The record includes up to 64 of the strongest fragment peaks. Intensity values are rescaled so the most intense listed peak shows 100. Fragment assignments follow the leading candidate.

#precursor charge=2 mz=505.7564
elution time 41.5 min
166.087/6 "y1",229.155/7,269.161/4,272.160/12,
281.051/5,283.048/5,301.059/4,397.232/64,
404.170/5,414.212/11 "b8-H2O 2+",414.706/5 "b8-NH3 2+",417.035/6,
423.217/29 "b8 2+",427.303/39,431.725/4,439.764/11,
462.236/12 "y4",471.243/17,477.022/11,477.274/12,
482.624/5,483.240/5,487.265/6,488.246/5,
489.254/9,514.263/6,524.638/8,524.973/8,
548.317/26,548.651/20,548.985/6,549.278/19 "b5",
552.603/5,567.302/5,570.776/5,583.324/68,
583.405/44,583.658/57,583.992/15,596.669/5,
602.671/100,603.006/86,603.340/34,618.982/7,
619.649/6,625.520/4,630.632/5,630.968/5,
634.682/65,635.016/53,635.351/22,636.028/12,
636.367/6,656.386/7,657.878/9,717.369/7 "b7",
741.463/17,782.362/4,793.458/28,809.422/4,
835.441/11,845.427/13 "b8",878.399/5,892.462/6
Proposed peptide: SRGFTPAQF (fairly confident)
PTMs: none | Molecular formula: C46H67N13O13 | Calculated mass: 1009.4981 Da | Error: +0.1 ppm | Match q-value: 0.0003 | Protein match: DNA replication licensing factor MCM7 (MCM7, P33993) | Taxon: Homo sapiens | Neutral mass: 1009.498 Da

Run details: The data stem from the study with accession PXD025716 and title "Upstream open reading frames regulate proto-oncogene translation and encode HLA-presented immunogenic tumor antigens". The sample originates from Homo sapiens. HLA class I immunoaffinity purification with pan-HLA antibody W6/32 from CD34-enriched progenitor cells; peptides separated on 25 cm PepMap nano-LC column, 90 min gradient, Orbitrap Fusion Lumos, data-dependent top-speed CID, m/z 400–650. Sample details: material: CD34-enriched hematopoietic progenitor cells from mobilized blood; clinical group: benign (no hematological malignancy); extract: HLA class I peptides (W6/32 immunoaffinity); method: nano-LC-MS/MS, Orbitrap Fusion Lumos, CID, positive. A protease was not used on the sample before the peptides were measured. The technique used to fragment the peptides was CID.